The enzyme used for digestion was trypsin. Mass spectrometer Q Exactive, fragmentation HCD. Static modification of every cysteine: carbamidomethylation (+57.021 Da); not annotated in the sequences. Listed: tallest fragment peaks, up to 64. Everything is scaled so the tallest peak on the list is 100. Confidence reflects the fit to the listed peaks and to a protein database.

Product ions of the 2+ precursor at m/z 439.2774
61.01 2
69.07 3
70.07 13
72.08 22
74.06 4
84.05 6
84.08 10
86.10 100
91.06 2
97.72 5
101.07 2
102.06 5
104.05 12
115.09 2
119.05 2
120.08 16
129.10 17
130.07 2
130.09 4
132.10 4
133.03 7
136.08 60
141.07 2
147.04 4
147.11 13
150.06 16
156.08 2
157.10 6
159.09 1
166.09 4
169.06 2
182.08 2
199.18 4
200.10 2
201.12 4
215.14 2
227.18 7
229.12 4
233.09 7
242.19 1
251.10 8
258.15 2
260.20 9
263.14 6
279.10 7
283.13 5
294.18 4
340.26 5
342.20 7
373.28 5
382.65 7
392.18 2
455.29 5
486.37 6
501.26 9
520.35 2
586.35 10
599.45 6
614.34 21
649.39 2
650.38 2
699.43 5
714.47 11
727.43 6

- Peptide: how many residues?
  Peptide length = 7 residues.

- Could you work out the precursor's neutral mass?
  876.540 Da, obtained as 2 × (m/z − 1.00728).

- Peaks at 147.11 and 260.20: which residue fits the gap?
  Taking the difference yields 113.09, in agreement with leucine or isoleucine (L/I), residue mass 113.08.

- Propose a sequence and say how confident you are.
  YDILLIK (prob. 0.99)

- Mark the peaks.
  84.08 is imm K-17; 86.10 is imm L/I; 129.10 is y1-18; 130.09 is y1-17; 136.08 is imm Y; 147.11 is y1; 199.18 is int(IL-28); 201.12 is int(DI-28); 227.18 is int(IL); 229.12 is int(DI); 242.19 is y2-18; 251.10 is a2; 260.20 is y2; 279.10 is b2; 340.26 is int(ILL); 342.20 is int(DIL); 373.28 is y3; 392.18 is b3; 455.29 is int(DILL); 486.37 is y4; 599.45 is y5; 714.47 is y6

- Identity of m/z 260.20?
  It is y2 at m/z 260.20: the last 2 residues (IK), charge 1+.

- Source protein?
  Uncharacterized protein (NEMVEDRAFT_v1g246748, A7SQE6), residues 888 to 894.

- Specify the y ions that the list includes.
  y1, y2, y3, y4, y5 and y6.

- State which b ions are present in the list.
  b2 and b3.